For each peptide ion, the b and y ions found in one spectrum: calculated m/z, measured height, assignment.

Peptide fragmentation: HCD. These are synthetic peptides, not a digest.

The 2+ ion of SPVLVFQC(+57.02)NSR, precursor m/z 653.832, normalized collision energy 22
(175.119 2) y1
(185.092 10) b2
(262.151 3) y2
(284.160 40) b3
(376.194 4) y3
(397.245 46) b4
(455.714 2) y7(2+)
(496.313 50) b5
(512.256 5) y8(2+)
(536.225 17) y4
(561.790 11) y9(2+)
(610.316 12) y10(2+)
(643.381 12) b6
(664.283 27) y5
(771.440 8) b7
(811.352 100) y6
(910.420 69) y7
(931.471 2) b8
(1023.504 44) y8
(1122.572 11) y9

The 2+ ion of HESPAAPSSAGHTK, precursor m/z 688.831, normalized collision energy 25
(248.160 5) y2
(267.109 99) b2
(354.141 39) b3
(385.219 4) y3
(522.231 6) b5
(555.781 9) y12(2+)
(593.268 20) b6
(615.779 22) b13(2+)
(620.302 6) y13(2+)
(784.395 33) y8
(855.432 10) y9
(1023.522 64) y11
(1110.554 100) y12
(1239.596 15) y13

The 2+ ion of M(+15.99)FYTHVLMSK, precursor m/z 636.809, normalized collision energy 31
(147.113 79) y1
(234.145 81) y2
(295.111 100) b2
(348.644 2) b5(2+)
(357.702 10) y6(2+)
(365.185 53) y3
(398.178 10) b6(2+)
(408.226 9) y7(2+)
(454.720 3) b7(2+)
(458.174 43) b3
(478.269 52) y4
(489.758 19) y8(2+)
(559.222 6) b4
(563.292 23) y9(2+)
(577.338 71) y5
(696.281 19) b5
(714.397 54) y6
(795.349 31) b6
(815.444 81) y7
(908.433 33) b7
(978.508 100) y8
(1039.474 18) b8
(1125.576 26) y9

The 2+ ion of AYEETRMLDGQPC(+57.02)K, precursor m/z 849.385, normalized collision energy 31
(147.113 8) y1
(235.108 8) b2
(307.143 15) y2
(364.150 3) b3
(404.196 100) y3
(493.193 2) b4
(589.276 31) y5
(603.292 6) y10(2+)
(647.790 2) b11(2+)
(667.813 6) y11(2+)
(704.303 5) y6
(732.334 5) y12(2+)
(750.342 7) b6
(813.866 3) y13(2+)
(817.387 4) y7
(881.382 4) b7
(994.466 8) b8
(1109.493 53) b9
(1166.515 11) b10
(1205.577 3) y10
(1294.573 83) b11
(1334.619 3) y11
(1463.662 3) y12
(1551.657 3) b13

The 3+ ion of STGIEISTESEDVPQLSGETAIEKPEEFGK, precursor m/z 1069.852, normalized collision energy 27
(189.087 5) b2
(246.108 12) b3
(351.203 7) y3
(359.193 17) b4
(488.235 31) b5
(601.319 18) b6
(688.351 6) b7
(706.341 26) y6
(761.375 7) y14(2+)
(817.917 5) y15(2+)
(834.436 10) y7
(918.441 5) b9
(930.473 100) y17(2+)
(963.478 7) y8
(980.007 18) y18(2+)
(1037.521 22) y19(2+)
(1076.562 5) y9
(1102.042 10) y20(2+)
(1145.558 43) y21(2+)
(1147.599 5) y10
(1210.079 26) y22(2+)
(1248.647 6) y11
(1251.608 3) b24(2+)
(1260.603 35) y23(2+)
(1304.119 98) y24(2+)
(1348.611 7) b13
(1360.661 42) y25(2+)
(1425.182 34) y26(2+)
(1434.711 7) y13
(1510.235 6) y28(2+)
(1521.743 10) y14
(1859.938 20) y17

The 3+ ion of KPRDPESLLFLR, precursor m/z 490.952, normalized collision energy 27
(175.119 5) y1
(249.145 9) b4(2+)
(274.681 4) y4(2+)
(288.203 5) y2
(331.223 1) y5(2+)
(362.193 14) b6(2+)
(405.709 12) b7(2+)
(435.271 32) y3
(462.251 24) b8(2+)
(487.787 47) y8(2+)
(497.283 34) b4
(518.793 12) b9(2+)
(548.355 36) y4
(592.327 2) b10(2+)
(623.351 3) y10(2+)
(648.869 1) b11(2+)
(661.440 10) y5
(671.878 100) y11(2+)
(723.378 4) b6
(748.472 22) y6
(810.410 3) b7
(877.514 3) y7
(923.495 4) b8
(974.567 10) y8